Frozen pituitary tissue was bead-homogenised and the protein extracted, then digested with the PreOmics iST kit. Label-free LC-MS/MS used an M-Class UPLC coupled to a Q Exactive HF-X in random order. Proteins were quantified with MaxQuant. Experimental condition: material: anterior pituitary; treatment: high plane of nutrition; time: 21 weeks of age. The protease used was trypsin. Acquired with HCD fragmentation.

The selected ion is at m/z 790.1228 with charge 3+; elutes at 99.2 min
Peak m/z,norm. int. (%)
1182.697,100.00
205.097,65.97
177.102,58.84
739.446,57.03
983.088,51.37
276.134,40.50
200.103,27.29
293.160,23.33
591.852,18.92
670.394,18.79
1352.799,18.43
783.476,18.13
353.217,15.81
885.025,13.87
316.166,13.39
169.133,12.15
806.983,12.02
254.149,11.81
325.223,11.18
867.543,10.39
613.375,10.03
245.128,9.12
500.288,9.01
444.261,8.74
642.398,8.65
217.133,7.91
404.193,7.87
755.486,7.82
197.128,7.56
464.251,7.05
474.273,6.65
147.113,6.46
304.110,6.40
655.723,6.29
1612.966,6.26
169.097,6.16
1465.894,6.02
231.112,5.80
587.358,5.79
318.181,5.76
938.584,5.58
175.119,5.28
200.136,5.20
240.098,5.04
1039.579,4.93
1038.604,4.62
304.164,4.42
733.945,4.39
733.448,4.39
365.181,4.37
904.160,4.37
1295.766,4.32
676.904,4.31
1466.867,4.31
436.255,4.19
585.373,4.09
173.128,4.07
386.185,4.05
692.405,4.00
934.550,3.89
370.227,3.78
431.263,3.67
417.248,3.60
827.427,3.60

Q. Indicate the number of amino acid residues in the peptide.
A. 23 residues.

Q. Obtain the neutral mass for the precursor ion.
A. Subtract 1.00728 from the m/z and multiply the result by 3: 2367.347 Da.

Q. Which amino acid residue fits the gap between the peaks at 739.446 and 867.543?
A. That is a gap of 128.097, so it matches lysine (K) (residue mass 128.095).

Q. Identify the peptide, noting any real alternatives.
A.
  GFAQPVGVFLGIPFAKPPLGSLR (99%)

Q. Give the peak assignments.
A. 169.133 = internal PV-28; 175.119 = y(1); 177.102 = a(2); 197.128 = internal PV; 200.103 = internal AQ; 205.097 = b(2); 217.133 = internal PF-28; 245.128 = internal PF; 254.149 = internal PVG; 276.134 = b(3); 304.164 = internal GVF; 316.166 = internal PFA; 318.181 = internal FLG; 353.217 = internal PVGV; 370.227 = y(7)^2; 386.185 = b(4)-18; 404.193 = b(4); 417.248 = internal GVFL; 431.263 = internal FLGI; 444.261 = internal PFAK; 500.288 = internal PVGVF; 591.852 = y(11)^2; 613.375 = internal PVGVFL; 642.398 = y(6); 676.904 = y(13)^2; 733.448 = y(14)^2; 733.945 = y(14)^2+i; 739.446 = y(7); 806.983 = y(15)^2; 867.543 = y(8); 885.025 = y(17)^2; 934.550 = y(18)^2; 938.584 = y(9); 983.088 = y(19)^2; 1038.604 = y(20)-17^2; 1182.697 = y(11); 1352.799 = y(13); 1465.894 = y(14); 1612.966 = y(15)

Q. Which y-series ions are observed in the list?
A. y1, y6, y7, y8, y9, y11, y13, y14, y15, y17, y18 and y19.